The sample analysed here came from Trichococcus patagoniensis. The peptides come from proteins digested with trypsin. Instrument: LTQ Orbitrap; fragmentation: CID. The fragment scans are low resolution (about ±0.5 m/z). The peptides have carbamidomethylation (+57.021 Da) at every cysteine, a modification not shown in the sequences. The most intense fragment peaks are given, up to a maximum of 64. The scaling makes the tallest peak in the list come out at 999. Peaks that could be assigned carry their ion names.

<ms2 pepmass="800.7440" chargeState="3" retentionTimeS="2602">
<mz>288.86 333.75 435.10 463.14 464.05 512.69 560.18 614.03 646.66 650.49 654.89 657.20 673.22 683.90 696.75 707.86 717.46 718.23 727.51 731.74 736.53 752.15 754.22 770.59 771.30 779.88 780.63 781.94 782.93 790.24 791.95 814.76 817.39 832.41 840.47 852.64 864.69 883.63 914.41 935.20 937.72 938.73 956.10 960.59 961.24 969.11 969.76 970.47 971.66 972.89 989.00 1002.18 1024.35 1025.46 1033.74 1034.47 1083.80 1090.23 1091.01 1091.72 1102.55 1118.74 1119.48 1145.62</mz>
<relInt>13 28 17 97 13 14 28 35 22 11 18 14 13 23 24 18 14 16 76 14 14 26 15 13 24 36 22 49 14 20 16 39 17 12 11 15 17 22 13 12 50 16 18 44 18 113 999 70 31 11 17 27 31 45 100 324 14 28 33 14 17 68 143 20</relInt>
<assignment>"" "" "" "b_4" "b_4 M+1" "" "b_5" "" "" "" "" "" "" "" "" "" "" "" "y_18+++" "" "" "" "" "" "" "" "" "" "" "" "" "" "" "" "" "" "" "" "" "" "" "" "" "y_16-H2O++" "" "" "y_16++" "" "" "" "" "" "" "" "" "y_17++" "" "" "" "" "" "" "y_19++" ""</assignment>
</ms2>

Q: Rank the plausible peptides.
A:
  YGIEPLVTITHFDCPM(ox)HLIK: 0.99